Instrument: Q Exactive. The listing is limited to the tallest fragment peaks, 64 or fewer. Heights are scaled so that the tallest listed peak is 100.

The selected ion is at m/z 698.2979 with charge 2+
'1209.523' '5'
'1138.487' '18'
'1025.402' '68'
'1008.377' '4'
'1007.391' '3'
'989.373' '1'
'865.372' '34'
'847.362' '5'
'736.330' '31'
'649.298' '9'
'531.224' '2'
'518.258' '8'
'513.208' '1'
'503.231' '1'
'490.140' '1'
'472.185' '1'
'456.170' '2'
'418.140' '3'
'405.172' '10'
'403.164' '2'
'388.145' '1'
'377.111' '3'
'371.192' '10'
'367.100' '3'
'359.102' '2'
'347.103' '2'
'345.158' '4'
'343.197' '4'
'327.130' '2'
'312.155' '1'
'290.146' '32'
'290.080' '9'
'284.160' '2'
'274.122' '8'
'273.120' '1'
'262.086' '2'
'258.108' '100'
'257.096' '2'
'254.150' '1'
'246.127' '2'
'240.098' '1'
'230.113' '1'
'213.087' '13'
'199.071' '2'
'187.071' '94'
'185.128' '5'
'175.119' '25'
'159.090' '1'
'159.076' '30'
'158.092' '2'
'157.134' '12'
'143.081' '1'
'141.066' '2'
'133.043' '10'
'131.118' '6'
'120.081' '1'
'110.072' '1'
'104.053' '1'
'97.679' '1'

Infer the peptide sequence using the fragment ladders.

Precursor neutral mass is 1394.581 Da (m/z 698.2979, charge state 2+).

y ions: C-terminus first, starting mass water plus a proton (19.018):
y1 175.119: +156.101 = R
y2 290.146: +115.027 = D
y3 405.172: +115.026 = D
y4 518.258: +113.086 = L/I
y6 736.330: +218.072 = a mass that would fit A + M(+15.99), or M + S
y7 865.372: +129.042 = E
y8 1025.402: +160.030 = C(+57.02)
y9 1138.487: +113.085 = L/I
y10 1209.523: +71.036 = A
MH+ minus the last y ion: 186.07 = a mass that would fit W, or A + D, or E + G

b ions, from the N-terminus, starting at a proton (1.007):
b? 187.071: +186.064 = a mass that would fit W, or A + D, or E + G
b? 258.108: +71.037 = A
b? 371.192: +113.084 = L/I
b? 531.224: +160.032 = C(+57.02)

Reading, N- to C-terminus: [186.064 Da]ALC(+57.02)E[218.072 Da]LDDR (unresolved stretches are given as masses). Mass does not tell L from I, so L stands for either.

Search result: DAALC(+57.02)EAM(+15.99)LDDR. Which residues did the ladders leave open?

186.064 = DA (calculated 186.064)
218.072 = AM(+15.99) (calculated 218.073)
Its calculated mass is 1394.581 Da, and the precursor gives 1394.581.

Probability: 99%
Fragment assignments:
immonium M 104.053
immonium C(cam) 133.043
AA internal 143.081
AL-CO internal 157.134
y1-NH3 158.092
a2 159.076
y1 175.119
AL internal 185.128
b2 187.071
a3 230.113
b3-H2O 240.098
LC(+57.02)-CO internal 246.127
b3 258.108
C(+57.02)E-CO internal 262.086
y2-NH3 273.120
LC(+57.02) internal 274.122
C(+57.02)E internal 290.080
y2 290.146
a4 343.197
ALC(+57.02) internal 345.158
b4 371.192
y3-NH3 388.145
LC(+57.02)E internal 403.164
y3 405.172
a5 503.231
y8 2+ 513.208
y4 518.258
b5 531.224
y6 736.330
y7-H2O 847.362
y7 865.372
y8-H2O 1007.391
y8-NH3 1008.377
y8 1025.402
y9 1138.487
y10 1209.523